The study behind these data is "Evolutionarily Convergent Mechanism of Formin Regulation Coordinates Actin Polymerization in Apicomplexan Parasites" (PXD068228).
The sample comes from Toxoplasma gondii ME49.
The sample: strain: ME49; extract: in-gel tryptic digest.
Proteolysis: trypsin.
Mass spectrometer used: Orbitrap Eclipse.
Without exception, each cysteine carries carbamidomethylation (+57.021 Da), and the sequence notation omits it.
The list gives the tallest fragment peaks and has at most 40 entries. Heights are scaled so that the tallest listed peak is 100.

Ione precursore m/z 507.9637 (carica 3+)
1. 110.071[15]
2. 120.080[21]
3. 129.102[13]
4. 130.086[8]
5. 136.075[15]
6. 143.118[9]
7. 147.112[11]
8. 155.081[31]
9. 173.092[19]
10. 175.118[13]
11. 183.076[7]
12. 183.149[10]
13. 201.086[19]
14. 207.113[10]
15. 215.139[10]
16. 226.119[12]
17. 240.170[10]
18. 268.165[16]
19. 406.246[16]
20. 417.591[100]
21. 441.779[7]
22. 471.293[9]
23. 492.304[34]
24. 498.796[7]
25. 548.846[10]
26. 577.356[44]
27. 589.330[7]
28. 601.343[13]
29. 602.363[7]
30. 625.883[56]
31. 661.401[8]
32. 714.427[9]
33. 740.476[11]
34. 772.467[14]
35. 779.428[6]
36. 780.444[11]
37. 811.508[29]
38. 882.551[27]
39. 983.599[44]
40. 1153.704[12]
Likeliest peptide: EAAPGITAALRPINK
Assignment confidence: near certain, 99%
Other candidates: none
Mods: none | Elemental formula: C67H116N20O20 | Backbone bonds with an ion: 10 of 14 | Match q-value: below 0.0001 | Taxon: Toxoplasma gondii | Residues whose order the peaks leave open: E1-A2, L10-R11, P12-N14
Ion assignments:
| m/z | ion |
|---|---|
| 129.102 | y1-H2O |
| 130.086 | y1-NH3 |
| 147.112 | y1 |
| 155.081 | internal PG |
| 173.092 | a2 |
| 183.076 | b2-H2O |
| 201.086 | b2 |
| 215.139 | internal IT |
| 226.119 | internal APG |
| 268.165 | internal PGI |
| 417.591 | y12^3 |
| 441.779 | y8^2 |
| 471.293 | y4 |
| 492.304 | y9^2 |
| 548.846 | y10^2 |
| 577.356 | y11^2 |
| 625.883 | y12^2 |
| 661.401 | y13^2 |
| 740.476 | y6 |
| 811.508 | y7 |
| 882.551 | y8 |
| 983.599 | y9 |
| 1153.704 | y11 |